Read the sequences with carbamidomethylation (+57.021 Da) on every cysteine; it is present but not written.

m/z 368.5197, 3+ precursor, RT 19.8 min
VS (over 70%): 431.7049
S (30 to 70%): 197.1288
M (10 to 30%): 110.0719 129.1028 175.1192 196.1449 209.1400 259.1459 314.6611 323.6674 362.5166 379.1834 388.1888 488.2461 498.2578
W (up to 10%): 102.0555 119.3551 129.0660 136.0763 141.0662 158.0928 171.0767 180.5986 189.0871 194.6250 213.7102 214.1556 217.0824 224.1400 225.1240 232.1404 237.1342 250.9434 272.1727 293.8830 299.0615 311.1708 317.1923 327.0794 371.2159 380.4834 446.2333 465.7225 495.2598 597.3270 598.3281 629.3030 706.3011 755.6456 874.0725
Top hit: QLSEEERGR
Chance of being right: 0.99
Cleavages seen: 8 of 8 | From protein: ER membrane protein complex subunit 10 (EMC10, Q5UCC4) | Position in protein: 89-97 | Order not shown by the fragments: none
Marked peaks: 102.0555 E immonium, 158.0928 y1-NH3, 175.1192 y1, 189.0871 internal SE-CO, 194.6250 y3²⁺, 214.1556 a2, 217.0824 internal SE, 224.1400 b2-H2O, 225.1240 b2-NH3, 232.1404 y2, 259.1459 y4²⁺, 311.1708 b3-H2O, 314.6611 y5-H2O²⁺, 323.6674 y5²⁺, 362.5166 parent-H2O³⁺, 371.2159 y3-NH3, 379.1834 y6-H2O²⁺, 388.1888 y6²⁺, 431.7049 y7²⁺, 488.2461 y8²⁺, 629.3030 y5-NH3

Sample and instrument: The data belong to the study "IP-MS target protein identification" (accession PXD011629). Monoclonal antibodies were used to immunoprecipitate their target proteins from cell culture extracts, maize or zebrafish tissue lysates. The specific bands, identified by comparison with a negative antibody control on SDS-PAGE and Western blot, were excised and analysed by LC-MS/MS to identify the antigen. Sample details: material: SDS-PAGE gel band of immunoprecipitate; treatment: immunoprecipitation with monoclonal antibody; extract: antibody pull-down, in-gel digest. Digest: trypsin. Peptides were fragmented with HCD.